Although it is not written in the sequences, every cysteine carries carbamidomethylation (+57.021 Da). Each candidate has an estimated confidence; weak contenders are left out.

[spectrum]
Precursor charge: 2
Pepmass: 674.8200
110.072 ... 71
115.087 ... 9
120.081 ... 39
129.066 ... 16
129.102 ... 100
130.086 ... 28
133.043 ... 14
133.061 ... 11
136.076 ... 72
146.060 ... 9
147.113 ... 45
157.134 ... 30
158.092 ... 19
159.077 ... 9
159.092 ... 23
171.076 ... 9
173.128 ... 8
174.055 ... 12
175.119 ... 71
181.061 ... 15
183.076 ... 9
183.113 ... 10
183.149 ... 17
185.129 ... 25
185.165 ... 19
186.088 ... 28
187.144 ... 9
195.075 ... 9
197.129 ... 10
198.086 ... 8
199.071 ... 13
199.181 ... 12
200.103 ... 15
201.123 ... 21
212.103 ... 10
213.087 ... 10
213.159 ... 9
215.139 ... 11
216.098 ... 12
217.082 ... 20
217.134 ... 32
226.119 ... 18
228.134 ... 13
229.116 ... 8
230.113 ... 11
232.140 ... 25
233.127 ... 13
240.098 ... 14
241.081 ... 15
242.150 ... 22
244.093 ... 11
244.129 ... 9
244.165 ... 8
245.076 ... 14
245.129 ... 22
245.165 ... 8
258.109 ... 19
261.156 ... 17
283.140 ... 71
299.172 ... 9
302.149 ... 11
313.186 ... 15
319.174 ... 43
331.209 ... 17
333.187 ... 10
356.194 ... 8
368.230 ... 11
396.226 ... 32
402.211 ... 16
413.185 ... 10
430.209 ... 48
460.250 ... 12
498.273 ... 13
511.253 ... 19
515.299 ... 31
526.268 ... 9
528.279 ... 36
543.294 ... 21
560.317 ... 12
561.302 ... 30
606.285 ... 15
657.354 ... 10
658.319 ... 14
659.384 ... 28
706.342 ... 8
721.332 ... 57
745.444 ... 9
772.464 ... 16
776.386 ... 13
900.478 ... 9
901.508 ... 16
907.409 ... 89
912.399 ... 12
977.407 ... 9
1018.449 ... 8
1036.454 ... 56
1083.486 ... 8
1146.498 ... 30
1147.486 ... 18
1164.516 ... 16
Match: LAQEWCTEVGR - high
Mods: only the fixed ones
Calculated monoisotopic mass: 1347.6241 Da
Error: +1.0 ppm
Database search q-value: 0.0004
Measured neutral mass: 1347.625 Da
Peak assignments: 175.119 = y1, 232.140 = y2, 331.209 = y3, 460.250 = y4, 561.302 = y5, 721.332 = y6, 907.409 = y7, 1036.454 = y8, 1164.516 = y9, 185.129 = b2, 313.186 = b3, 158.092 = y1-NH3, 543.294 = y5-H2O, 1146.498 = y9-H2O, 1147.486 = y9-NH3, 157.134 = a2, 133.043 = immonium C(cam), 159.092 = immonium W

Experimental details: Organisms in this study: Spodoptera frugiperda and Trichoplusia ni. The sample: strain: Sf21; material: cells; extract: tryptic peptides, high pH reversed-phase prefractionated; method: MaxQuant Andromeda peak list, HCD FTMS. Protease: trypsin. Where isotope peaks gave a fragment's charge, it was converted to its singly charged m/z.